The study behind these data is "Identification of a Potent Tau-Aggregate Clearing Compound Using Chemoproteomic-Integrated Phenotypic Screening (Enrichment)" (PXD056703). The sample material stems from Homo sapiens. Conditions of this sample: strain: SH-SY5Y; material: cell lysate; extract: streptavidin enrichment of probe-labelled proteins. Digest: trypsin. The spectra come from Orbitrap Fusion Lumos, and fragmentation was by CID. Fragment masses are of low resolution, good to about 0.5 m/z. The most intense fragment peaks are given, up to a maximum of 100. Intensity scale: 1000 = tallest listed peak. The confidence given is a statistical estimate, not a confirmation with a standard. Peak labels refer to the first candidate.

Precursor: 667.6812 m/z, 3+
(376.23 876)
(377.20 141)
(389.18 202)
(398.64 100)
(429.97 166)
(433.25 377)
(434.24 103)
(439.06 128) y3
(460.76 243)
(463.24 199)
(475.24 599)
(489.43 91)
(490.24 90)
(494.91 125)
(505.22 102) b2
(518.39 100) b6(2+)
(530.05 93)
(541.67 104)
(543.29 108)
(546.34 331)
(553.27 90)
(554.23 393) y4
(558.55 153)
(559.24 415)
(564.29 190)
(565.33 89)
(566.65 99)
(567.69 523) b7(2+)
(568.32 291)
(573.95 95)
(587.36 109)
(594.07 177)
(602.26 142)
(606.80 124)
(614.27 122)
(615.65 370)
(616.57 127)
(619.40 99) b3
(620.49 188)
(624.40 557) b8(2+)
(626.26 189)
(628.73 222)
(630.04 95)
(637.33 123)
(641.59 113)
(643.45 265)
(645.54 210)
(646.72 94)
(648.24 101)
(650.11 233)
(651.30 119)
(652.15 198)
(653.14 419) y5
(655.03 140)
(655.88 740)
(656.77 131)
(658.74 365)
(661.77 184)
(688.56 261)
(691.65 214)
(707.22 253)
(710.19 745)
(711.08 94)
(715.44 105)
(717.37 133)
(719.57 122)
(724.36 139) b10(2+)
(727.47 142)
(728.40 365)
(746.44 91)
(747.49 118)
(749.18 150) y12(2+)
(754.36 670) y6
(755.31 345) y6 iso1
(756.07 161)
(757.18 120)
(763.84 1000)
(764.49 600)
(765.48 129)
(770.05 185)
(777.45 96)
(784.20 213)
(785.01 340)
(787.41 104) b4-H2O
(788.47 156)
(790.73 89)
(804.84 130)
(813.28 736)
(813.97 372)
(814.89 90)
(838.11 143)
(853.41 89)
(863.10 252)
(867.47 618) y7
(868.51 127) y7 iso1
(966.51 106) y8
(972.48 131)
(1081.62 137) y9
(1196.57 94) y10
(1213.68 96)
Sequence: FK(tmt)NWDDVLTVDYTR
Confidence: secure, 99%
Runners-up: none
PTMs: a TMT 6/10/11-plex tag on K2
Chemical formula: C89[13C]4H138N21[15N]O27
Calculated mass: 2000.0206 Da
Error: +0.6 ppm
Share of listed intensity explained: 21%
Bonds covered: 10 of 13
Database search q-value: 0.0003
Protein: Protein flightless-1 homolog (FLII, Q13045)
Protein positions: 835-848
Taxon: Homo sapiens
Residues whose order the peaks leave open: F1-K2, Y12-R14